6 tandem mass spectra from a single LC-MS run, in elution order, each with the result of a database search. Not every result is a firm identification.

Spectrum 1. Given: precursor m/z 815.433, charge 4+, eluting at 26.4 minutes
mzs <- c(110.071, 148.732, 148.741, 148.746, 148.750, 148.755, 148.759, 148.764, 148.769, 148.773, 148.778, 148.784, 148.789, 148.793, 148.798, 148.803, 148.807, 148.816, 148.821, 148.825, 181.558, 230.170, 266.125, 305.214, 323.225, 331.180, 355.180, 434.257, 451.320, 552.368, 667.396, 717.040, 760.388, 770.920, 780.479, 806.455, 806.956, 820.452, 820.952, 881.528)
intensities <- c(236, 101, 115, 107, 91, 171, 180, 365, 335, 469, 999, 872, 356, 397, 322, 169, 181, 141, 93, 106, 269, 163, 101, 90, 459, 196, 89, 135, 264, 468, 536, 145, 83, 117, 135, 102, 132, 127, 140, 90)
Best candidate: no peptide assigned
Precursor neutral mass: 3257.703 Da

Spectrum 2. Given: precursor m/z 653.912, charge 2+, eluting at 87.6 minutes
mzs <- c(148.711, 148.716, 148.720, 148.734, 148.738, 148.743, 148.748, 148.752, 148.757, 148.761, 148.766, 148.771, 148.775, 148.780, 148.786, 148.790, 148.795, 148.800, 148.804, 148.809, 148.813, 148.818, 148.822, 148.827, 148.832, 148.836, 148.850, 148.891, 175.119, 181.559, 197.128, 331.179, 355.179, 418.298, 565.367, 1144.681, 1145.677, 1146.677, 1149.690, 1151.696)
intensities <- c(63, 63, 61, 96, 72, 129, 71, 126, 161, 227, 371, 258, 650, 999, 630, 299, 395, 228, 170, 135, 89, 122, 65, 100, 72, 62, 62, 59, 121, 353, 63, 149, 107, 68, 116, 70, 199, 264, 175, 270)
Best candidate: (+304.21)-FLIQNVLR [more likely than not]
Precursor neutral mass: 1305.809 Da
Assignments: 175.119 is y(1) | 565.367 is b(2)

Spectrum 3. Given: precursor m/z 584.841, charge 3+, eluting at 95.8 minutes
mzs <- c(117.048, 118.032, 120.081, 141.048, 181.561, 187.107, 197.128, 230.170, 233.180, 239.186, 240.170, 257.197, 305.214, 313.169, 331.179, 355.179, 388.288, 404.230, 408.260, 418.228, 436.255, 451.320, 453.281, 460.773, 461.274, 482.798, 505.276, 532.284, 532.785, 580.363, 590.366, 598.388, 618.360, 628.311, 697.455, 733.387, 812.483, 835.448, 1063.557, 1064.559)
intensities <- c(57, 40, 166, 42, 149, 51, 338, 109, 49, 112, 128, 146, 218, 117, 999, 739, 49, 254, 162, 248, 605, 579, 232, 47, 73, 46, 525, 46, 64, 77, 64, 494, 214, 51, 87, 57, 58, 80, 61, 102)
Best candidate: none found
Precursor neutral mass: 1751.501 Da

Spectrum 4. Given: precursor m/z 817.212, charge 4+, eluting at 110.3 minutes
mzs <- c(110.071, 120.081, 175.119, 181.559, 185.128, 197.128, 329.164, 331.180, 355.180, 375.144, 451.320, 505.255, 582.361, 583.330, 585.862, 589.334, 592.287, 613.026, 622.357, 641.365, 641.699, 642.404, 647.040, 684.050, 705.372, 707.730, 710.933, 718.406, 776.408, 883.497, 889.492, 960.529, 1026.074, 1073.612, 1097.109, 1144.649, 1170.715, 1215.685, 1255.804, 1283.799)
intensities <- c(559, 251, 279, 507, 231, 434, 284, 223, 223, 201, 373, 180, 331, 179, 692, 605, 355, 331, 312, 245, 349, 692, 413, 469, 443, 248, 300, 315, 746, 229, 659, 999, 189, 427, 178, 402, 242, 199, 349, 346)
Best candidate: no reliable match
Precursor neutral mass: 3264.819 Da

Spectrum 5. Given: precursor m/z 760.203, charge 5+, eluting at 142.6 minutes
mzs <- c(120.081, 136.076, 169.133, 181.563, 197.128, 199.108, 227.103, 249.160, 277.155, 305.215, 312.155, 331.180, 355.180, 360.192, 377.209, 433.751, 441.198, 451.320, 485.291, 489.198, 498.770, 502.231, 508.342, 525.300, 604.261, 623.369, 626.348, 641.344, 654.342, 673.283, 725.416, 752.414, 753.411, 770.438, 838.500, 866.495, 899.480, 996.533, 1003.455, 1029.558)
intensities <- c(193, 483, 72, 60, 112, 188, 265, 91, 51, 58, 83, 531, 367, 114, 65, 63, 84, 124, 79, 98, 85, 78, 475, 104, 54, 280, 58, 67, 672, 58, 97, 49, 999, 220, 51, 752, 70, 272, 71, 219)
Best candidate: none found
Precursor neutral mass: 3795.979 Da

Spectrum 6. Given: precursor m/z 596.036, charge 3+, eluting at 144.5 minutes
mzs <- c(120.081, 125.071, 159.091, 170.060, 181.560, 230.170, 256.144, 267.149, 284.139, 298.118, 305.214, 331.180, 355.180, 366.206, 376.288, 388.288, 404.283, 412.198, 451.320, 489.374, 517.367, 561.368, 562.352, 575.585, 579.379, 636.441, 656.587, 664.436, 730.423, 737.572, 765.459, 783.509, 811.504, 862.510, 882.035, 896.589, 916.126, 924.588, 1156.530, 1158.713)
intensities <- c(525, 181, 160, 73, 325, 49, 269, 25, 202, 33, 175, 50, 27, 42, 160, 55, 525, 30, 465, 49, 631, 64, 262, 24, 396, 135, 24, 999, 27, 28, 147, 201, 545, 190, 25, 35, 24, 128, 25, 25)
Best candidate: (+304.21)-VIFFLPWQK(+304.21) [almost certain]
Calculated mass: 1785.0838 Da; Matched intensity: 86%; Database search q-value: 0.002; Protein: Glycerol-3-phosphate dehydrogenase, mitochondrial (GPD2, P43304); Precursor neutral mass: 1785.086 Da
Assignments: 451.320 is y(1) | 579.379 is y(2) | 765.459 is y(3) | 862.510 is y(4) | 404.283 is b(1) | 517.367 is b(2) | 664.436 is b(3) | 811.504 is b(4) | 924.588 is b(5) | 561.368 is y(2)-18 | 562.352 is y(2)-17 | 376.288 is a(1) | 489.374 is a(2) | 636.441 is a(3) | 783.509 is a(4) | 896.589 is a(5) | 256.144 is internal-PW-28 | 284.139 is internal-PW | 412.198 is internal-PWQ | 120.081 is immonium F | 159.091 is immonium W | 305.214 is cleaved tag

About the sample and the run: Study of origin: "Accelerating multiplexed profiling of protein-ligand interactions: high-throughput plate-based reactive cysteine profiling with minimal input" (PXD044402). The sample derives from Homo sapiens. HEK293T lysate (10–20 µg) treated with compounds (50 µM, 1 h), DBIA probe labelling, SP3 one-pot digestion (Lys-C/trypsin), TMT 18-plex labelling, streptavidin enrichment of probe-labelled cysteine peptides, fractionation, Orbitrap Eclipse LC-MS/MS. Conditions of this sample: strain: HEK293T; material: cell lysate; extract: DBIA-labelled cysteine peptides, streptavidin enrichment. Protease: trypsin. MS/MS on Orbitrap Eclipse, fragmentation by HCD.